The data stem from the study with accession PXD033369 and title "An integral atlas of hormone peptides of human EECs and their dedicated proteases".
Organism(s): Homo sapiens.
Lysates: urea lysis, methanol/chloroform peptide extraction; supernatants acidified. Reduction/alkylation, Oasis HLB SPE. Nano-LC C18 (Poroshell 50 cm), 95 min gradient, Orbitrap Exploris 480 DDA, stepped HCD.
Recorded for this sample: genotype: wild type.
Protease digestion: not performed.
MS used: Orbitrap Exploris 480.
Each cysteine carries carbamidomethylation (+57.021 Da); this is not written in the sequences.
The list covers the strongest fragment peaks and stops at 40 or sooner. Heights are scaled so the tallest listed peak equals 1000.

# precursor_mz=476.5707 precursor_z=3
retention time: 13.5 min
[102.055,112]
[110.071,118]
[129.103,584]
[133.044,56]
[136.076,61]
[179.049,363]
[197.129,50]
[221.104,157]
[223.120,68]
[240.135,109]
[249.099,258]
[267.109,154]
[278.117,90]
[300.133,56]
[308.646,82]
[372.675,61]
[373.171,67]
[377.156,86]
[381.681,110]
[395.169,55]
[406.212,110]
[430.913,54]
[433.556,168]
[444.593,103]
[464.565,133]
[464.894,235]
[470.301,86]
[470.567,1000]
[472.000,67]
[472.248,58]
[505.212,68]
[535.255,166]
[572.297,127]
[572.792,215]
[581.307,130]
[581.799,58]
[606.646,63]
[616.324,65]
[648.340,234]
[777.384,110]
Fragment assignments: y1 +C (179.049), y2 +V (278.117), y3 +K (406.212), y4 +E (535.255), y5 +L (648.340), y6 +E (777.384), y9++ +QQK (581.307), y10+++ +H (433.556), b2 +EH (267.109), b3 +Q (395.169), y9-H2O++ (572.297), y9-NH3++ (572.792), b2-H2O (249.099), b3-H2O (377.156), b4-H2O (505.212), b6-H2O++ (381.681), b10-H2O++ (616.324), a1 (102.055), prec-H2O+++ (470.567), int LEKV (470.301), Imm-H (110.071), Imm-C(cam) (133.044)
Best hit: EHQQKELEKVC
Estimated confidence: 99%
Next best: none
Modifications: only the fixed ones
Elemental formula: C59H98N18O21S
Calculated monoisotopic mass: 1426.6875 Da
Error: +2.0 ppm
Intensity explained: 65%
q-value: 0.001
Protein's organism: Homo sapiens
Observed mass: 1426.690 Da
Order not fixed by the main ion series: Q4-K5